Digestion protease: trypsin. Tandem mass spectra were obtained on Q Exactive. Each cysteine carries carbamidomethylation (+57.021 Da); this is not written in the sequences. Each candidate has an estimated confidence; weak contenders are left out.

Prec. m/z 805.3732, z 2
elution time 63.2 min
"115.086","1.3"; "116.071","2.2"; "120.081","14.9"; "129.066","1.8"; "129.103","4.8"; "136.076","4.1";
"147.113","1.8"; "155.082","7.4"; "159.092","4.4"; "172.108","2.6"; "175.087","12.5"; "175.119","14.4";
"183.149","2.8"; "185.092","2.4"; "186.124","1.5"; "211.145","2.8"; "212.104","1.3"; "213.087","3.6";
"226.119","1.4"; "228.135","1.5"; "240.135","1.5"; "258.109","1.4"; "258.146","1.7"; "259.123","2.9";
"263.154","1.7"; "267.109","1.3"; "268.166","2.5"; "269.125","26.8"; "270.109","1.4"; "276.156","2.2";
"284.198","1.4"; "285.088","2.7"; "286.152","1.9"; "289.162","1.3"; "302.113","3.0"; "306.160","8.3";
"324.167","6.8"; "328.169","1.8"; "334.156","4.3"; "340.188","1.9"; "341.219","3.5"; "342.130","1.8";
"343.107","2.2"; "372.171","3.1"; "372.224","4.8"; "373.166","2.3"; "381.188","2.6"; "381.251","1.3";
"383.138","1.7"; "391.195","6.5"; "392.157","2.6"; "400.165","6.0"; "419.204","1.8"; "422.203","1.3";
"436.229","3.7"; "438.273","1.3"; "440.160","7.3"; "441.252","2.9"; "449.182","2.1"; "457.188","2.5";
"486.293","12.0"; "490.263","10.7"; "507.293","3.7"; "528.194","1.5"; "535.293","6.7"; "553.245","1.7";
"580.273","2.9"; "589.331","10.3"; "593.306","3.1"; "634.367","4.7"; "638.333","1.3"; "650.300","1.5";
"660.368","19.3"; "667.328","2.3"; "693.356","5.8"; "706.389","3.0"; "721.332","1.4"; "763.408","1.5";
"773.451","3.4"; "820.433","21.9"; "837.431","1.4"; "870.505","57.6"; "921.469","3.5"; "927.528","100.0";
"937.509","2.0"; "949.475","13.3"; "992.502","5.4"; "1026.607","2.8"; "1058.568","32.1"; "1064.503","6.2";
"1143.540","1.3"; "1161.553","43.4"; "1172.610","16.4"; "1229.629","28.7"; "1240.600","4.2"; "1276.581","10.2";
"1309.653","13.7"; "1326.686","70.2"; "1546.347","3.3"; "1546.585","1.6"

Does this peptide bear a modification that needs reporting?
None.

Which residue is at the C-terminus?
Arginine, i.e. R.

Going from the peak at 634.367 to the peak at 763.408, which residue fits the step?
Taking the difference yields 129.041, in agreement with glutamate (E), residue mass 129.043.

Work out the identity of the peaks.
immonium F 120.08 | immonium W 159.09 | y1 175.12 | y3 289.16 | a2 306.16 | b2 334.16 | int(PDE) 342.13 | y4-17 419.20 | y4 436.23 | b3 449.18 | int(PDEGE) 528.19 | y6 634.37 | y7 763.41 | y8 820.43 | y9 949.48 | y10 1064.50 | y11-18 1143.54 | y11 1161.55 | y12 1276.58

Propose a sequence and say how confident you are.
- FWDPDEGEVVFGGR: 90%
Another precursor seems to contribute: HEIEALIDAMQENP [z=2] - y1 116.07 | b2 267.11 | b5 580.27 | b6 693.36 | b8 921.47 | b9 992.50